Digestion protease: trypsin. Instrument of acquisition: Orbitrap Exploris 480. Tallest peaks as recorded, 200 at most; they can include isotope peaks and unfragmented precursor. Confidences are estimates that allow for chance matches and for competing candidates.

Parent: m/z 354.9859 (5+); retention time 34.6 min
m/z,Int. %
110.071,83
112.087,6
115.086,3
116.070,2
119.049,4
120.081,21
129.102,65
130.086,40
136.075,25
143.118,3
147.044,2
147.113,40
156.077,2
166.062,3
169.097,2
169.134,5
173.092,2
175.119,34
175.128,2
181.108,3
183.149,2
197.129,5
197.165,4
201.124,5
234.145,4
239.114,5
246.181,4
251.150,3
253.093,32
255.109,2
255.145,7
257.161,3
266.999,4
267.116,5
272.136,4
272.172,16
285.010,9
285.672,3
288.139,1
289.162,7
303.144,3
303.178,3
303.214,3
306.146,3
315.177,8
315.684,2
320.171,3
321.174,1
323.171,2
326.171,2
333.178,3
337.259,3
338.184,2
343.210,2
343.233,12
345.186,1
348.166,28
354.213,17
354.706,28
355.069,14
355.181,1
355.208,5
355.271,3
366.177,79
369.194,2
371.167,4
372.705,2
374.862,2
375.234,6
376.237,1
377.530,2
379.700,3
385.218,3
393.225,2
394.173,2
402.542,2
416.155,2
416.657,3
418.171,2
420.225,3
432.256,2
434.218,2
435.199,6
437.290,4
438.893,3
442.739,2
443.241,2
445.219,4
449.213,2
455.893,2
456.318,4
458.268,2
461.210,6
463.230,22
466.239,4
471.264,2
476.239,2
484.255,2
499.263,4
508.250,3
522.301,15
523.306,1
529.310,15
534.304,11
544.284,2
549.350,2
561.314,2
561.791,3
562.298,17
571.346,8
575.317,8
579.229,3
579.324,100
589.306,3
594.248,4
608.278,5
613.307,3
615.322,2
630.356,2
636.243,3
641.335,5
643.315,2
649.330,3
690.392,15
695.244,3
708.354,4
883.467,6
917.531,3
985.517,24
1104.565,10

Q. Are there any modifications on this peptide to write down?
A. Negative.

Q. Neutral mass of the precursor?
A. 1769.893 Da, calculated as (m/z − 1.00728) × 5.

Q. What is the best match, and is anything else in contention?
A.
- YRDLTHTSRPSNAPR (prob. 99%)

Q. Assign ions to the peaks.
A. 110.071 -> immonium H, 175.119 -> y1, 136.075 -> immonium Y, 985.517 -> y9, 272.172 -> y2, 1104.565 -> y10-H2O, 255.145 -> y2-NH3, 435.199 -> b3, 112.087 -> immonium R-NH3, 641.335 -> y6, 649.330 -> b5, 320.171 -> b2, 438.893 -> b11(3+), 303.144 -> b2-NH3, 561.791 -> y10(2+), 385.218 -> int. RDL, 418.171 -> b3-NH3, 544.284 -> y5, 343.210 -> y3, 377.530 -> b9(3+), 374.862 -> y10(3+), 484.255 -> y9-H2O(2+), 442.739 -> y8(2+), 345.186 -> int. TSR, 321.174 -> b2 M+1

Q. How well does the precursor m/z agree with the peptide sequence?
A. The error is +0.6 ppm relative to the theoretical m/z of 354.9857.